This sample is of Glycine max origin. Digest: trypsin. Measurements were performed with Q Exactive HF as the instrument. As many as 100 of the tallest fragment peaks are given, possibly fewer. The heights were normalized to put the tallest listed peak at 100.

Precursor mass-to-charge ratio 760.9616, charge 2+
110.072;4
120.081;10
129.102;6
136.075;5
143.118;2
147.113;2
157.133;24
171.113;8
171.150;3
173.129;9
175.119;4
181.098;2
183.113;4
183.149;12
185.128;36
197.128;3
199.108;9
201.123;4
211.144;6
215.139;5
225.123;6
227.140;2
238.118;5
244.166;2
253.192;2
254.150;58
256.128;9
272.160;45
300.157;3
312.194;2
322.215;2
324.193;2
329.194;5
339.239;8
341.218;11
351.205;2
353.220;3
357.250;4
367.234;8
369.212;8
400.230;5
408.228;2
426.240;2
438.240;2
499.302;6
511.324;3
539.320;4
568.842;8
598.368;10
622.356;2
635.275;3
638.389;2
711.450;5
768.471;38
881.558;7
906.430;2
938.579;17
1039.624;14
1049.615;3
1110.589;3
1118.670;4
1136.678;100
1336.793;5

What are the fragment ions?
y1 at 175.119; y3 at 329.194; y4 at 400.230; y5 at 499.302; y6 at 598.368; y7 at 711.450; y8 at 768.471; y9 at 881.558; y10 at 938.579; y11 at 1039.624; y12 at 1136.678; y12(2+) at 568.842; y14 at 1336.793; b2 at 185.128; b3 at 272.160; y12-H2O at 1118.670; b3-H2O at 254.150; b4-H2O at 367.234; b7-H2O at 622.356; a2 at 157.133; a3 at 244.166; int(GI-CO) at 143.118; int(GI) at 171.113; int(LS-CO) at 173.129; int(PT-H2O) at 181.098; int(LS-H2O) at 183.113; int(LP-CO) at 183.149; int(PT) at 199.108; int(LS) at 201.123; int(LP) at 211.144; int(PTG-H2O) at 238.118; int(PTG) at 256.128; int(LPT) at 312.194; int(GIGI) at 341.218; int(LPTG) at 369.212; int(PTGIGI) at 539.320

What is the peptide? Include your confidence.
ALSLPTGIGIVVAGPR - 0.99

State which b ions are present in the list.
b2 and b3.

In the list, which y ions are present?
y1, y3, y4, y5, y6, y7, y8, y9, y10, y11, y12 and y14.

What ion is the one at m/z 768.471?
m/z 768.471 is y8: the last 8 residues (GIVVAGPR), charge 1+.